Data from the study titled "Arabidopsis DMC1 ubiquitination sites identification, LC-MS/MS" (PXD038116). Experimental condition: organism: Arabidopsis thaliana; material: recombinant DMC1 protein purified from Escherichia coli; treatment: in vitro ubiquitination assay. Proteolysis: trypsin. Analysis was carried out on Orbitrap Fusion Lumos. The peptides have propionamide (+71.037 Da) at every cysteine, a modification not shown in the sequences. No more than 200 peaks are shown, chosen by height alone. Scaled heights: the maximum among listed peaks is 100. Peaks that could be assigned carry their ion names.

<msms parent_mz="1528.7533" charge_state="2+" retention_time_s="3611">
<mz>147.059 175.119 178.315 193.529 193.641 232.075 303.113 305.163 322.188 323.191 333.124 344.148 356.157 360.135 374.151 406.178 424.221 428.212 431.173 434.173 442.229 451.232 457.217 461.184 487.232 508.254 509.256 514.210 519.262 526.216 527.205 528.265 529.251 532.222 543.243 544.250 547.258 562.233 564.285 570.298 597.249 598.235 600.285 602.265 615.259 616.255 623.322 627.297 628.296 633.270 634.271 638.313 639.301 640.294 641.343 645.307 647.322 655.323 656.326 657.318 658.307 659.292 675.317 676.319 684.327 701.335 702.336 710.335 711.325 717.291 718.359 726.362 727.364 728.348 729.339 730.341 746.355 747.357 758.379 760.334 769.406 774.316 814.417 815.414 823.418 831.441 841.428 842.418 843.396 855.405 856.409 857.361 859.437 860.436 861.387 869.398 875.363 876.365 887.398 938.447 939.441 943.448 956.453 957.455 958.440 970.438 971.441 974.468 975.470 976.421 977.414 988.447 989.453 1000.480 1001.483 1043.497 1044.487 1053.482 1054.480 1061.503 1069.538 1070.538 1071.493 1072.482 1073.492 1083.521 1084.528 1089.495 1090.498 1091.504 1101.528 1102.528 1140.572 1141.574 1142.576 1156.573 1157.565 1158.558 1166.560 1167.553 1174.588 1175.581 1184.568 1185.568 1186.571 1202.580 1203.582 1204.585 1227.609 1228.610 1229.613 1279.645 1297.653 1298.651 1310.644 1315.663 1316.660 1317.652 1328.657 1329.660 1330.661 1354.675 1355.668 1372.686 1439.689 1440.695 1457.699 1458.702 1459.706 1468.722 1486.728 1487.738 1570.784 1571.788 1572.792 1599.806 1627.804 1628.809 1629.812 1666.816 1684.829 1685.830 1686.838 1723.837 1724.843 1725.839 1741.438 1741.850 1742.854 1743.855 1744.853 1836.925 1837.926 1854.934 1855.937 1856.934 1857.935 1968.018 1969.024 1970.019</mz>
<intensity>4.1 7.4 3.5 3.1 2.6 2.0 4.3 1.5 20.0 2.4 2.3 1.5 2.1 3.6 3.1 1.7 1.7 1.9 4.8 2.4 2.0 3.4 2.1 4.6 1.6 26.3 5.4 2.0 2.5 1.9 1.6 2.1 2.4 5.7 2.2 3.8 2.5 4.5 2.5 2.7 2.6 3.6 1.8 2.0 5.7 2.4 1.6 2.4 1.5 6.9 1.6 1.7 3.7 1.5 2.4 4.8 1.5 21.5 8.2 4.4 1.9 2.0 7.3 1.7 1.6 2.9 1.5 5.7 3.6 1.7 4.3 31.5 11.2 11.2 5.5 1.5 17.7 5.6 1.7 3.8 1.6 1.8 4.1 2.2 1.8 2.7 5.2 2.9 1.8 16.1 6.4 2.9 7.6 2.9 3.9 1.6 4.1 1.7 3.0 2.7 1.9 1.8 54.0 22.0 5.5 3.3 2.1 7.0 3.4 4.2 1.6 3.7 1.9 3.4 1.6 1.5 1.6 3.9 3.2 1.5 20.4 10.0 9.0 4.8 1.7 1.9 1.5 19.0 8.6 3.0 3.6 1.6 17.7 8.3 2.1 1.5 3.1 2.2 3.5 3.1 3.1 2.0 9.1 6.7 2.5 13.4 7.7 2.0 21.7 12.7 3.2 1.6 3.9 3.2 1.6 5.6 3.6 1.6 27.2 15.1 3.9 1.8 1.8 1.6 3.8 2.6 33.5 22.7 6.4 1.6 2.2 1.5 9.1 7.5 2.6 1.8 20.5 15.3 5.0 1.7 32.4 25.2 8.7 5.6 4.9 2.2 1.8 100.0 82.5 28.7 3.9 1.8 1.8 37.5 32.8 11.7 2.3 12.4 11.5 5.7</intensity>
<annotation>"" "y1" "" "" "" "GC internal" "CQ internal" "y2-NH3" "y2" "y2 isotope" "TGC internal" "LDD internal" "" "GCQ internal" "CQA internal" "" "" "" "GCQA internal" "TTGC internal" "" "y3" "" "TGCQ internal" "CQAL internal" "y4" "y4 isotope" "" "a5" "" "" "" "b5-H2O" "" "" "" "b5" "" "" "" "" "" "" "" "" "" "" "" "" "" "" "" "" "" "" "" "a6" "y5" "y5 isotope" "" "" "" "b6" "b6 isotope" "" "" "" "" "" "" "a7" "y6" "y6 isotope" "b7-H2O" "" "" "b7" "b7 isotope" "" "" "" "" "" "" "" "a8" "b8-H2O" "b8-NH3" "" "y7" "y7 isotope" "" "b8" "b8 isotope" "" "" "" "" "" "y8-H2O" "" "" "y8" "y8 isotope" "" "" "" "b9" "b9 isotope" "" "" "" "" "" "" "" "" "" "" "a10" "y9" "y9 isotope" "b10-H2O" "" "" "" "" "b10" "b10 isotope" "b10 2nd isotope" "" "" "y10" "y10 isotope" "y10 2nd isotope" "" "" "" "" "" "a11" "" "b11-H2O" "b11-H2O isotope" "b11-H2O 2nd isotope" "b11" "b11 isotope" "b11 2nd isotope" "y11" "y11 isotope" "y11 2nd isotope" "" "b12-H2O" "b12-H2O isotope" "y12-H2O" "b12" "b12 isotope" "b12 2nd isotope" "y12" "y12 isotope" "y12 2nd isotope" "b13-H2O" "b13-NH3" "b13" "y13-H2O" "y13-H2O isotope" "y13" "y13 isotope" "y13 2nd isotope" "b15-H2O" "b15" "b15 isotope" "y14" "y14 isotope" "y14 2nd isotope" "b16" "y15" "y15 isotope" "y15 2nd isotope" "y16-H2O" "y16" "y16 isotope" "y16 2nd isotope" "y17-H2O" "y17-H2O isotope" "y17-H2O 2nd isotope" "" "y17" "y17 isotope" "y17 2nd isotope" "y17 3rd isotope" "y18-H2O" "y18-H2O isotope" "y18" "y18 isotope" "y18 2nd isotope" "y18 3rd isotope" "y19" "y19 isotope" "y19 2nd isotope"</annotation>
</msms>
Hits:
#1 ITTGCQALDDLLGGGIETSAITEAFGEFR, probability 0.99
Mods: only the fixed ones; Bond coverage: 24 of 28; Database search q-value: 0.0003; Precursor neutral mass: 3055.492 Da